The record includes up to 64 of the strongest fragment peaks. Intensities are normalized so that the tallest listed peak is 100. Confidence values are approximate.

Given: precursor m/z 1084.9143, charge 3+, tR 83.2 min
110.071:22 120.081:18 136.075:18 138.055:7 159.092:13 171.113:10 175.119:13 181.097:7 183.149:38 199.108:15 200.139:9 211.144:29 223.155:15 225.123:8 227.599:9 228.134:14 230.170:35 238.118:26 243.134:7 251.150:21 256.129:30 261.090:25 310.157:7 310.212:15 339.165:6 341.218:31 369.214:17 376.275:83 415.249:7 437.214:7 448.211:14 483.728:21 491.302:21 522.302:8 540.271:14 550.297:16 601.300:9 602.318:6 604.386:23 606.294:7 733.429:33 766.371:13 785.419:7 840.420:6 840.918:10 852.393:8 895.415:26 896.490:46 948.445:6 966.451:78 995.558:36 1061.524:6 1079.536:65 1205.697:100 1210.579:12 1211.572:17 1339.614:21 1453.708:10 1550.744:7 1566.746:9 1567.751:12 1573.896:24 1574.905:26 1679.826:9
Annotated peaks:
376.275: y1
491.302: y2
604.386: y3
733.429: y4
896.490: y5
995.558: y6
1205.697: y8
1573.896: y12
251.150: b2
437.214: b4
550.297: b5
766.371: b7
895.415: b8
448.211: b8^2
966.451: b9
483.728: b9^2
1079.536: b10
540.271: b10^2
1210.579: b11
1339.614: b12
1566.746: b14
1679.826: b15
840.420: b15^2
948.445: b9-18
1061.524: b10-18
223.155: a2
522.302: a5
171.113: int GL
181.097: int PT-18
183.149: int LP-28
199.108: int PT
200.139: int LN-28
211.144: int LP
225.123: int LE-18
228.134: int LN
238.118: int PTG-18
243.134: int LE
256.129: int PTG
261.090: int ME
310.212: int PIV
341.218: int LNL
369.214: int LPTG
602.318: int PIVYE
110.071: H immonium
136.075: Y immonium
230.170: tag ion
840.918: b15^2 iso1
1567.751: b14 iso1
1574.905: y12 iso1
ID: HLEGLSEEAIMELNLPTGIPIVYELDK(+229.16)
Confidence in the match: 0.99
Alternative assignments: none close
Mods: a TMT 6/10/11-plex tag on K27
Calculated mass: 3251.7202 Da
Error: +0.3 ppm
Backbone bonds with an ion: 18 of 26
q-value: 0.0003
Source protein: Phosphoglycerate mutase 1 (Pgam1, Q9DBJ1)
Taxon: Mus musculus
Measured neutral mass: 3251.721 Da

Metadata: Sample origin: Mus musculus. Sample details: strain: C57BL/6N; sex: male and female mixed in TMT set. Digestion of the proteins employed trypsin. Fragmentation was carried out by HCD, with Orbitrap Exploris 240 as the instrument.